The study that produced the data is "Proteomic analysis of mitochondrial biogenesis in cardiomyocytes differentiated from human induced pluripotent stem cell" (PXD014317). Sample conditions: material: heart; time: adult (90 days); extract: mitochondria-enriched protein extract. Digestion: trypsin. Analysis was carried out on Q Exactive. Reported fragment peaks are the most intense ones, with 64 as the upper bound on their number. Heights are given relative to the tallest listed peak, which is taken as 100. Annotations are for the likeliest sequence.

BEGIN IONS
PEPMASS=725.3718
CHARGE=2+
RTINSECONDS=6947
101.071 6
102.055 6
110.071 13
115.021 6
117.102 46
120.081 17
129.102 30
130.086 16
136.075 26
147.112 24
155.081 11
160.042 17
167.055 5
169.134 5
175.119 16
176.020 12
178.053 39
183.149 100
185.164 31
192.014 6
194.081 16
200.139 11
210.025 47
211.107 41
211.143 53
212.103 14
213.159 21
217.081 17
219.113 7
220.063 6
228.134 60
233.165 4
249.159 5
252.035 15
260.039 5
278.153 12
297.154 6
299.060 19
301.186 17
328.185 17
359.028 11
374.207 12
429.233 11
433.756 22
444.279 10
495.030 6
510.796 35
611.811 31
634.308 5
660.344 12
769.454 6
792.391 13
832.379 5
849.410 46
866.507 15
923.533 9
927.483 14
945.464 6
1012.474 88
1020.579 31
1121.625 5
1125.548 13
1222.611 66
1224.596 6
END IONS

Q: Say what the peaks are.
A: y1 +K (147.112), y2 +M (278.153), y7 (792.391), y8 +G (849.410), y9 +Y (1012.474), y10 +I (1125.548), y11 +P (1222.611), y11^2 (611.811), b2 +VQ (228.134), y1-H2O (129.102), y1-NH3 (130.086), y3-NH3 (374.207), y8-NH3 (832.379), b2-NH3 (211.107), a2 (200.139), immonium Q (101.071), immonium E (102.055), immonium Y (136.075)

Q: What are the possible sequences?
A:
* VQPIYGGTNEIMK	99%
Apparently also in the isolation window: VLDTPGPPQNLAVK/2 at m/z 724.91, with b2 (213.159), b3 (328.185), b4 (429.233), y7 (769.454), y8 (866.507), y9 (923.533), y10 (1020.579), y11 (1121.625)